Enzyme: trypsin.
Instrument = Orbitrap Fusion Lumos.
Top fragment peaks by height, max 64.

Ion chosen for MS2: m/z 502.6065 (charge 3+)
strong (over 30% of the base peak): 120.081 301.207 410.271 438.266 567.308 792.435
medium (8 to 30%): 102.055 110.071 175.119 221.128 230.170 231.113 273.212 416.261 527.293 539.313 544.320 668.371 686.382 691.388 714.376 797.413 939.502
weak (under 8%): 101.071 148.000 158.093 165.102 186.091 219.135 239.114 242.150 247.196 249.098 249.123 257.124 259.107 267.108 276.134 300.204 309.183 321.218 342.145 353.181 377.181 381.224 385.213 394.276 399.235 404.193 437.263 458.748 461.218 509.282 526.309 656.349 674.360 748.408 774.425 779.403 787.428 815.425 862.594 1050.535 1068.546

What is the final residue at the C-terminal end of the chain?
R, arginine.

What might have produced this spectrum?
[+229.1629]-AHEFTFQQLR
Certainty: confident, 99%

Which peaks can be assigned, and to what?
* 175.12 = y1 +R
* 416.26 = y3 +QL
* 544.32 = y4 +Q
* 691.39 = y5 +F
* 792.44 = y6 +T
* 939.50 = y7 +F
* 1068.55 = y8 +E
* 301.21 = b1 +[+229.1629]-A
* 438.27 = b2 +H
* 567.31 = b3 +E
* 714.38 = b4 +F
* 815.43 = b5 +T
* 158.09 = y1-17
* 399.24 = y3-17
* 526.31 = y4-18
* 527.29 = y4-17
* 674.36 = y5-17
* 774.43 = y6-18
* 1050.54 = y8-18
* 797.41 = b5-18
* 273.21 = a1
* 410.27 = a2
* 539.31 = a3
* 686.38 = a4
* 787.43 = a5
* 221.13 = internal FT-28
* 231.11 = internal FT-18
* 239.11 = internal HE-28
* 242.15 = internal QL
* 249.10 = internal HE-18
* 249.12 = internal FT
* 257.12 = internal QQ
* 267.11 = internal HE
* 276.13 = internal FQ
* 377.18 = internal TFQ
* 404.19 = internal FQQ
* 101.07 = Imm-Q
* 102.06 = Imm-E
* 110.07 = Imm-H
* 120.08 = Imm-F
* 230.17 = tag ion

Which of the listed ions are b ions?
b1, b2, b3, b4 and b5.

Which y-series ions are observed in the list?
y1, y3, y4, y5, y6, y7 and y8.

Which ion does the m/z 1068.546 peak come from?
At m/z 1068.546 the ion is y8, which denotes the last 8 residues (EFTFQQLR), charge 1+.